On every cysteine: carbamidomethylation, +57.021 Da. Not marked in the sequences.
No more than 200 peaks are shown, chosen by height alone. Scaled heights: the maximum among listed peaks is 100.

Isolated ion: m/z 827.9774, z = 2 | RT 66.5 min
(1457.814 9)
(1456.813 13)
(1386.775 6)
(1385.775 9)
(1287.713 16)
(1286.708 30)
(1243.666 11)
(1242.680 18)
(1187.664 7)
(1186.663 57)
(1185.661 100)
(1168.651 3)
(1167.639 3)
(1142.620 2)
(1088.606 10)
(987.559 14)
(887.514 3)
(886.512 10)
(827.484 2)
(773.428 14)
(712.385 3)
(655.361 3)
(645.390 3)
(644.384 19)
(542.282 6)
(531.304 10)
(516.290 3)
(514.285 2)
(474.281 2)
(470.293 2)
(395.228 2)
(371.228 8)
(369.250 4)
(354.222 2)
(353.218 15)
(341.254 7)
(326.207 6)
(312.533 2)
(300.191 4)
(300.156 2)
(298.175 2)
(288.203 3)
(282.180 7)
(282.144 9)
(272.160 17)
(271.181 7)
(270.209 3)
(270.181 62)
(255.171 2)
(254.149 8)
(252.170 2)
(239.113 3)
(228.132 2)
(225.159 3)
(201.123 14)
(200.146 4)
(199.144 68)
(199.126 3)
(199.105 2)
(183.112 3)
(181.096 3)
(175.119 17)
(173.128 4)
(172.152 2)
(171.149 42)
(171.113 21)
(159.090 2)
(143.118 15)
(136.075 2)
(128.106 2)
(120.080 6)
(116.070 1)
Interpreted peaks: y(1) +R 175.119, y(2) +L 288.203, y(3) +W 474.281, y(4) +G 531.304, y(5) +L 644.384, y(6) +E 773.428, y(7) +L 886.512, y(8) +T 987.559, y(9) +T 1088.606, y(10) +P 1185.661, y(11) +T 1286.708, y(12) +V 1385.775, y(13) +A 1456.813, b(2) +VV 199.144, b(3) +A 270.181, b(4) +V 369.250, b(5) +T 470.293, y(10)-H2O 1167.639, b(3)-H2O 252.170, a(2) 171.149, a(4) 341.254, int. VA-CO 143.118, int. VA 171.113, int. VT-CO 173.128, int. TP-H2O 181.096, int. VT-H2O 183.112, int. TP 199.105, int. VT 201.123, int. AVT-H2O 254.149, int. AVT 272.160, int. TPT-H2O 282.144, int. VTP 298.175, int. TPT 300.156, int. VAVT 371.228, int. PTTLE 542.282, int. PTTLEL 655.361, Imm-W 159.090, a(2) iso1 172.152, b(2) iso1 200.146, y(5) iso1 645.390, y(7) iso1 887.514, y(10)-H2O iso1 1168.651, y(10) iso1 1186.663, y(10) iso2 1187.664, y(11) iso1 1287.713, y(12) iso1 1386.775, y(13) iso1 1457.814
Rank 1: VVAVTPTTLELGWLR, 0.99
Chemical formula: C77H127N19O21
Calculated mass: 1653.9454 Da
Mass error: -3.1 ppm
Explained intensity: 86%
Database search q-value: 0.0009

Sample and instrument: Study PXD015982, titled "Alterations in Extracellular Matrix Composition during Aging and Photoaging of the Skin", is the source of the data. Sample origin: Homo sapiens. Cryo-milled skin was extracted step-wise into a cellular fraction (NaCl/CHAPS), a soluble ECM fraction (chaotrope) and an insoluble ECM fraction (CNBr digest). Each fraction was digested by FASP with trypsin and analysed by nanoLC C18 120-min gradient on an LTQ Orbitrap Velos with top-20 CID. Recorded for this sample: material: skin, inner arm (sun-protected). Peptides were produced with trypsin as the protease. MS instrument: LTQ Orbitrap Velos.